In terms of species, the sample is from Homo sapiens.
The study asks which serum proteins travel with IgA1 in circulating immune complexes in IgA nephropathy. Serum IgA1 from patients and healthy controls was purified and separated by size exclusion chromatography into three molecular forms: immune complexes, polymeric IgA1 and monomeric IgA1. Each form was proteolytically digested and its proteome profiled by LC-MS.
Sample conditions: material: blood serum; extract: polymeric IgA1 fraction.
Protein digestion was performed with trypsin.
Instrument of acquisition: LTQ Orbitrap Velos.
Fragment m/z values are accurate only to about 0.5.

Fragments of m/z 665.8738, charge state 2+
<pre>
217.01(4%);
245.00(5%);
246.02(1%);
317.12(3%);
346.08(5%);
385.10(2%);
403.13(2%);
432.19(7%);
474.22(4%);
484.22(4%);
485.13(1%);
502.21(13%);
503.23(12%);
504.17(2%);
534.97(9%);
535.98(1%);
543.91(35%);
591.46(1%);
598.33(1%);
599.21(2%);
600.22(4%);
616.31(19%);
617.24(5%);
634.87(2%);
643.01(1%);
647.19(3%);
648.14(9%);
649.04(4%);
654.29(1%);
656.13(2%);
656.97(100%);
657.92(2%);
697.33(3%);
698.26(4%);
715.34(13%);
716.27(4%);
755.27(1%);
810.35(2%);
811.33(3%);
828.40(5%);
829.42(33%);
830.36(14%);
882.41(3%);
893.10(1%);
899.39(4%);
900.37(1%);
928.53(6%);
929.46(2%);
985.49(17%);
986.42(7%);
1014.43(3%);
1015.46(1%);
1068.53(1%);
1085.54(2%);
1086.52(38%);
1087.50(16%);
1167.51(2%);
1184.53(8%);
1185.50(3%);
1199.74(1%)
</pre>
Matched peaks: y7 (829.42); y9 (1086.52); y9 2+ (543.91); b2 (245.00); b4 (502.21); b10 (1184.53); y9-H2O 2+ (534.97); b6-H2O (698.26); a2 (217.01); a4 (474.22); p-H2O 2+ (656.97); y9 iso1 (1087.50); b10 iso1 (1185.50)
Peptide call: M(ox)PQEITNKILK (0.60); else MP(ox)QEITNKILK (0.15); else other (0.25)